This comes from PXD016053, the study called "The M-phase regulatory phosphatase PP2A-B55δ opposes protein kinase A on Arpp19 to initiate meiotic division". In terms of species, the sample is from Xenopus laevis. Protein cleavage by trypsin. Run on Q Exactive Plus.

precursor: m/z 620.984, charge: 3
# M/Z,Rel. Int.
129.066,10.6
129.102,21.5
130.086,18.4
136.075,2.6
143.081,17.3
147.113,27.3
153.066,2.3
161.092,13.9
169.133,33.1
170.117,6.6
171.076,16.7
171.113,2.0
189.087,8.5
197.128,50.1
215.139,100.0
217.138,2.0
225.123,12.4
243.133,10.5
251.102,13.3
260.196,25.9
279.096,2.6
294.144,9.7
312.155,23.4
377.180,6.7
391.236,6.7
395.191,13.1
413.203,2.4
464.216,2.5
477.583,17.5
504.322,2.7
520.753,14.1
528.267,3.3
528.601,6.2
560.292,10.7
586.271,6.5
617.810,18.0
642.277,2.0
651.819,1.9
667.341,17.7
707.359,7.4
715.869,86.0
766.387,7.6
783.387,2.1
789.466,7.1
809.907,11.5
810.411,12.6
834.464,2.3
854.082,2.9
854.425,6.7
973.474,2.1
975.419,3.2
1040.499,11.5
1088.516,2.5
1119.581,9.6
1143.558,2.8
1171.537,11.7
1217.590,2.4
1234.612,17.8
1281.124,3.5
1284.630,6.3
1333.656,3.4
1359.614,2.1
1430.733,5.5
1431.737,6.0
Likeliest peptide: EISTPVDTNDRELMLK
Conf.: 0.99
Bond coverage: 11 of 15 | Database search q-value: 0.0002 | Neutral mass: 1859.930 Da
Annotated peaks: 215.139 [a2]; 715.869 [y12²⁺]; 197.128 [internal PV]; 169.133 [internal PV-CO]; 147.113 [y1]; 260.196 [y2]; 312.155 [b3-H2O]; 129.102 [y1-H2O]; 130.086 [y1-NH3]; 617.810 [y10²⁺]; 1234.612 [y10]; 667.341 [y11²⁺]; 171.076 [internal ST-H2O]; 161.092 [internal ST-CO]; 810.411 [y14²⁺ M+1]; 225.123 [b2-H2O]; 809.907 [y14²⁺]; 560.292 [y9²⁺]; 243.133 [b2]; 1119.581 [y9]; 189.087 [internal ST]; 766.387 [y13²⁺]; 707.359 [y12-NH3²⁺]; 789.466 [y6]; 391.236 [y3]; 1431.737 [y12 M+1]; 1430.733 [y12]; 1333.656 [y11]; 528.267 [b5]; 504.322 [y4]; 413.203 [b4-H2O]; 1217.590 [y10-NH3]